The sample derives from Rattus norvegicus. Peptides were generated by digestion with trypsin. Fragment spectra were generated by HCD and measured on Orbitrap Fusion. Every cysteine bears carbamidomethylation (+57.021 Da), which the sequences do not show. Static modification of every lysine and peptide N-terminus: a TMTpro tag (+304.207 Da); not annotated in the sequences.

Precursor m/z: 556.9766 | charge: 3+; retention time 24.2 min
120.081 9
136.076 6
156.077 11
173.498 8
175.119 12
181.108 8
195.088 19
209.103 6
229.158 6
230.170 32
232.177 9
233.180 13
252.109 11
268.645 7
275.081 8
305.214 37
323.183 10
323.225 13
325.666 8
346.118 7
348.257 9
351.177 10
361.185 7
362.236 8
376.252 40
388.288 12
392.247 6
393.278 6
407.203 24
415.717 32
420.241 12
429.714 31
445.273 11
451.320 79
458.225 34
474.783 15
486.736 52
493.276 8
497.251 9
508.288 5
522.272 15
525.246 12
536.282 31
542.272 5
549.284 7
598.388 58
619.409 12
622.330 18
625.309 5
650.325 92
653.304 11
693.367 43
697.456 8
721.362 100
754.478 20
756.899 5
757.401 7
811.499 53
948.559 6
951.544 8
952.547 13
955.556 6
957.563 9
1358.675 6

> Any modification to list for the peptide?
No reportable modification.

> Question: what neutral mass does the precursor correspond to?
It is 1667.908 Da, since (m/z − 1.00728) × 3 gives that value.

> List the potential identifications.
ACNAHGGVFK
Assignment confidence: very high, 99%

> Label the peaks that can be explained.
451.32: y1, 598.39: y2, 697.46: y3, 754.48: y4, 811.50: y5, 948.56: y6, 474.78: y6^2, 376.25: b1, 536.28: b2, 650.33: b3, 721.36: b4, 429.71: b5^2, 458.23: b6^2, 486.74: b7^2, 348.26: a1, 508.29: a2, 622.33: a3, 693.37: a4, 181.11: int AH-CO, 195.09: int HG, 209.10: int AH, 252.11: int HGG, 275.08: int CN, 346.12: int CNA, 351.18: int HGGV, 361.19: int GGVF, 120.08: immonium F, 305.21: cleaved tag

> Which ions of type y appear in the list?
y1, y2, y3, y4, y5 and y6.